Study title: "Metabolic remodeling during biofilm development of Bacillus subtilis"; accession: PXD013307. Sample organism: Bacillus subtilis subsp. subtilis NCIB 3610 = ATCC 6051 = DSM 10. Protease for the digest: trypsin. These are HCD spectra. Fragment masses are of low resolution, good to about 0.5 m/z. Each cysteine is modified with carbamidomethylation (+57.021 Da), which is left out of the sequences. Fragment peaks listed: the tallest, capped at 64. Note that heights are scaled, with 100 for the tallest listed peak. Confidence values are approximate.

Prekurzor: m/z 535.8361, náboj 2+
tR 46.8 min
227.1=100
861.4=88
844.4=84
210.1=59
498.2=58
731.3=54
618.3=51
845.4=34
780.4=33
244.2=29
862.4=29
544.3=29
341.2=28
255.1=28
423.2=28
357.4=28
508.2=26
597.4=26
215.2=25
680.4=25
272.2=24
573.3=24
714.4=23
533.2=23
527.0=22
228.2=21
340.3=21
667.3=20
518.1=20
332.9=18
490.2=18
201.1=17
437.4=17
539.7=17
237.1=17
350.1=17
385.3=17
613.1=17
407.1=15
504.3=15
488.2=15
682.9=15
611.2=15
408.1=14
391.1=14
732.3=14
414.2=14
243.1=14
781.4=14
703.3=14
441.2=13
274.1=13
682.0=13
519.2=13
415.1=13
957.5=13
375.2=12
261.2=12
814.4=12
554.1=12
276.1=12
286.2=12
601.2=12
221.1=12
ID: IIILNLM[+15.9949]PK
Assignment confidence: 99%
Modifications: oxidation on M7
Theoretical neutral mass: 1069.6569 Da
Protein match: Homoserine O-acetyltransferase (metAA, P54167)
Location: 38-46
Taxon: Bacillus subtilis
Peak identities:
  227.1 b2
  244.2 y2
  340.3 b3
  391.1 y3
  504.3 y4
  527.0 p-H2O^2
  601.2 y5-NH3
  618.3 y5
  680.4 b6
  714.4 y6-NH3
  731.3 y6
  732.3 y6 13C
  844.4 y7
  845.4 y7 13C
  957.5 y8